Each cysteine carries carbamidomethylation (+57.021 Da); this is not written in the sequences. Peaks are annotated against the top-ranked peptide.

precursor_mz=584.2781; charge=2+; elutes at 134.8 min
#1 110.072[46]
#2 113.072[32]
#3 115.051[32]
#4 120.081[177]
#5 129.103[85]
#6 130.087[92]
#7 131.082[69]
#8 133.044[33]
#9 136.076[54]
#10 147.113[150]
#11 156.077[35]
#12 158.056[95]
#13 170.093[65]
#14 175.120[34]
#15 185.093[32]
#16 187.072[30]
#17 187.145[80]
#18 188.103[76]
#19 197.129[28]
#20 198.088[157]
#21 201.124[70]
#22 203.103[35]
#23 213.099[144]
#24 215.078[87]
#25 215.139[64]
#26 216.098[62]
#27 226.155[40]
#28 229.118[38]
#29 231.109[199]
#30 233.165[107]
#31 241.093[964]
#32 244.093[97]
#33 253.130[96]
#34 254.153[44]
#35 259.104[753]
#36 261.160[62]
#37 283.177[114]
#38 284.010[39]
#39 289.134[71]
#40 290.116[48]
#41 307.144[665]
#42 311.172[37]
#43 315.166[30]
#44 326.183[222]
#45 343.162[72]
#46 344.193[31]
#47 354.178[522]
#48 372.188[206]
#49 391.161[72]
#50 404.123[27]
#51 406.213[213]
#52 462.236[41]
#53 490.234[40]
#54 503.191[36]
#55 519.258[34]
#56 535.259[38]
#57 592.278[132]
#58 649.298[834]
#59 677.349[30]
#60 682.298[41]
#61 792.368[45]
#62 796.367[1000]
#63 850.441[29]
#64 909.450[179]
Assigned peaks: internal GG at 115.051, imm. F at 120.081, y1-18 at 129.103, y1-17 at 130.087, imm. C(cam) at 133.044, y1 at 147.113, b2 at 158.056, internal GE at 187.072, internal TL-28 at 187.145, internal TL-18 at 197.129, internal EV-28 at 201.124, internal TL at 215.139, internal EV at 229.118, a3 at 231.109, internal LF-28 at 233.165, b3-18 at 241.093, internal GGE at 244.093, b3 at 259.104, internal LF at 261.160, y2-18 at 289.134, y2-17 at 290.116, y2 at 307.144, internal GGEV at 343.162, a4 at 344.193, b4-18 at 354.178, b4 at 372.188, internal FGGE at 391.161, y3 at 406.213, b5 at 519.258, y4 at 535.259, y5 at 592.278, y6 at 649.298, y7 at 796.367, y8 at 909.450
Potential peptides:
#1 (carb)-GGTLFGGEVCK - 0.99
Modified residues: carbamylation on the N-terminus; Molecular formula: C49H78N14O17S; Calculated monoisotopic mass: 1166.5390 Da; Bonds covered: 9 of 10; Taxon: Homo sapiens; Observed mass: 1166.542 Da; Stretches of unproven order: G1-G2

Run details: Source species: Homo sapiens. Recorded for this sample: strain: HEK293T; material: cells; method: Q Exactive, data-dependent MS/MS. Enzyme used for proteolysis: trypsin. Method used for fragmentation: HCD.